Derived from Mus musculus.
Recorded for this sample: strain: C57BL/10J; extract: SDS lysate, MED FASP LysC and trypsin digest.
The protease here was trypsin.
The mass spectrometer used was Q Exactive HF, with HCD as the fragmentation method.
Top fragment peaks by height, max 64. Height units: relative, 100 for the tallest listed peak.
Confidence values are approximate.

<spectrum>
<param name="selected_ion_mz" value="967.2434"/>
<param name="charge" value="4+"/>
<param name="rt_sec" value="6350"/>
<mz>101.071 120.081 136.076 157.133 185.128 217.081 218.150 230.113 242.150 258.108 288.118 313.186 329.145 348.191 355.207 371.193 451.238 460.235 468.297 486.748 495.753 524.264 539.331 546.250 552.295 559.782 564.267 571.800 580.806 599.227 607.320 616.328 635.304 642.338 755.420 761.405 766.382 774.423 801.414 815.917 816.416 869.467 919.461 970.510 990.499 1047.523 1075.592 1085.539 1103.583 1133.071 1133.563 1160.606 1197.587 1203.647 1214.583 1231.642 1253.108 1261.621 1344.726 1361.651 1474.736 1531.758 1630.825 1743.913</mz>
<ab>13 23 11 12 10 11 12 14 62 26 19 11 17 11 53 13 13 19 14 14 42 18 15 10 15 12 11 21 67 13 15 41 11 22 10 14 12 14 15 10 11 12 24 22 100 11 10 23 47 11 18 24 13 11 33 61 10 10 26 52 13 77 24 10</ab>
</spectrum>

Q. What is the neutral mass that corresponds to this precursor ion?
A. 3864.944 Da, i.e. (m/z − 1.00728) × 4.

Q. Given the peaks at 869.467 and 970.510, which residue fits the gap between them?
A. The spacing of 101.043 matches threonine (T), whose residue mass is 101.048.

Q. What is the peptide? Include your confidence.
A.
* TDLRFQSAAIGALQEASEAYLVGLFEDTNLCAIHAK (99%)

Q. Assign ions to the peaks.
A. imm Q = 101.071; imm F = 120.081; imm Y = 136.076; int. AI-CO = 157.133; int. AI = 185.128; b2 = 217.081; y2 = 218.150; int. SAA = 230.113; int. LQ = 242.150; int. QE = 258.108; int. EAS = 288.118; int. ALQ = 313.186; int. QEA = 329.145; int. AYL = 348.191; y3 = 355.207; int. LQE = 371.193; b8^2+ = 460.235; y4 = 468.297; b9-H2O^2+ = 486.748; b9^2+ = 495.753; y5 = 539.331; b10^2+ = 552.295; b11-H2O^2+ = 571.800; b11^2+ = 580.806; b12-H2O^2+ = 607.320; b12^2+ = 616.328; y6 = 642.338; y7 = 755.420; y14^2+ = 766.382; b15^2+ = 801.414; y15^2+ = 815.917; y15^2+ M+1 = 816.416; y8 = 869.467; b8 = 919.461; y9 = 970.510; b9 = 990.499; a10 = 1075.592; y10 = 1085.539; b10 = 1103.583; y21^2+ = 1133.071; y21^2+ M+1 = 1133.563; b11 = 1160.606; y22^2+ = 1197.587; a12 = 1203.647; y11 = 1214.583; b12 = 1231.642; y23-NH3^2+ = 1253.108; y23^2+ = 1261.621; b13 = 1344.726; y12 = 1361.651; y13 = 1474.736; y14 = 1531.758; y15 = 1630.825; y16 = 1743.913

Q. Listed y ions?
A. y2, y3, y4, y5, y6, y7, y8, y9, y10, y11, y12, y13, y14, y15, y16, y21, y22 and y23.

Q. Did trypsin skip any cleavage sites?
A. Missed after R4; count 1.

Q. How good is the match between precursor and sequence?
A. Calculation gives m/z 967.2412, hence an error of +2.3 ppm.